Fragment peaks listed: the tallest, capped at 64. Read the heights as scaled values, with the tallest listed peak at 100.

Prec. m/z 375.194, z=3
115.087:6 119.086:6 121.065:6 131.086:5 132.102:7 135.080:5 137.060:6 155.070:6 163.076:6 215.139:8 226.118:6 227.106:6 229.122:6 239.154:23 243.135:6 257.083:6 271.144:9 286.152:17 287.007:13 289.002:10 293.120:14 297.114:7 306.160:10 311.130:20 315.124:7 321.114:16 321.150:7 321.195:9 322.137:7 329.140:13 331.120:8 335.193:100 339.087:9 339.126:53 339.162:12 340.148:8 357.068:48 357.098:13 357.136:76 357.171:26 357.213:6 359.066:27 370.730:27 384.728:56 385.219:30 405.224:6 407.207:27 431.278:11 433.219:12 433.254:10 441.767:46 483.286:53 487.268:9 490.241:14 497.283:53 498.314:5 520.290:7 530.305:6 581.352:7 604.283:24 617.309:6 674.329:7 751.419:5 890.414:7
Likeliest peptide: REFGNLTRM
Posterior probability: 90%
Modified residues: none
Theoretical neutral mass: 1122.5604 Da
Share of listed intensity explained: 12%
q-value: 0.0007
Source protein: Cytochrome b-c1 complex subunit 8 (UQCRQ, O14949)
Position in protein: 3-11
Protein's organism: Homo sapiens
Measured neutral mass: 1122.560 Da
Order taken from the database: R1-E2, R8-M9
Fragment annotation: 286.152 = b2, 306.160 = y2, 405.224 = a3, 407.207 = y3, 433.219 = b3, 490.241 = b4, 520.290 = y4, 604.283 = b5, 617.309 = y5-17, 674.329 = y6-17

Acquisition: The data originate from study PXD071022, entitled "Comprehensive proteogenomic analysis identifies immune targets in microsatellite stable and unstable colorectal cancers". The sample comes from Homo sapiens. Conditions of this sample: material: primary tumor tissue (large intestine); clinical group: mucinous adenocarcinoma; extract: HLA class I peptides (W6/32 immunoprecipitation). Digestion enzyme: none used. Which instrument? Orbitrap Ascend.